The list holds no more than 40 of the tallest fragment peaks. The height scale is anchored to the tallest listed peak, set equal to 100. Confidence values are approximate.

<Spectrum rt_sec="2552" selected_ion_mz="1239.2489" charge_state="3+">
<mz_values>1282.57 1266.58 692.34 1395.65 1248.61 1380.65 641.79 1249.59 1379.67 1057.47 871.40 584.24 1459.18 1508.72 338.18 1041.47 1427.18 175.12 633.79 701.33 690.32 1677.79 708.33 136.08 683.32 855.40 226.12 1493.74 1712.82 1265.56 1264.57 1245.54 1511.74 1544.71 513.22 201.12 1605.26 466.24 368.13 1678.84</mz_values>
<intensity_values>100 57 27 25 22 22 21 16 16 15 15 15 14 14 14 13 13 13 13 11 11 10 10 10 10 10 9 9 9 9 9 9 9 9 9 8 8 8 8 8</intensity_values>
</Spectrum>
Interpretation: VEGGTWAVYERPNFAGYM(+15.99)YILPQGEYP(+15.99)EYQR
Match probability: 0.20
Not ruled out: VEGGTWAVYERPNFAGYM(+15.99)YILP(+15.99)QGEYPEYQR 0.15
Precursor neutral mass: 3714.725 Da
Peaks accounted for under the best match: {"136.08": "imm(Y)", "175.12": "y1+", "201.12": "a2+", "226.12": "internal PQ", "368.13": "internal GYM(+15.99)", "466.24": "y3+", "641.79": "y10++", "683.32": "b7-H2O+", "690.32": "y5-H2O+", "701.33": "b7+", "708.33": "y5+", "871.40": "y6+", "1057.47": "y8+", "1248.61": "b11+", "1264.57": "y10-H2O+", "1265.56": "y10-NH3+", "1282.57": "y10+", "1395.65": "y11+", "1677.79": "b15+"}

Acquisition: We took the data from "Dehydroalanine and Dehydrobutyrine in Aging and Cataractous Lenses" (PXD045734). Origin (species): Homo sapiens. Recorded for this sample: material: lens fiber cells; extract: urea-insoluble fraction. The digesting enzyme was trypsin. The fragmentation method was HCD, and the measurements were made on Q Exactive.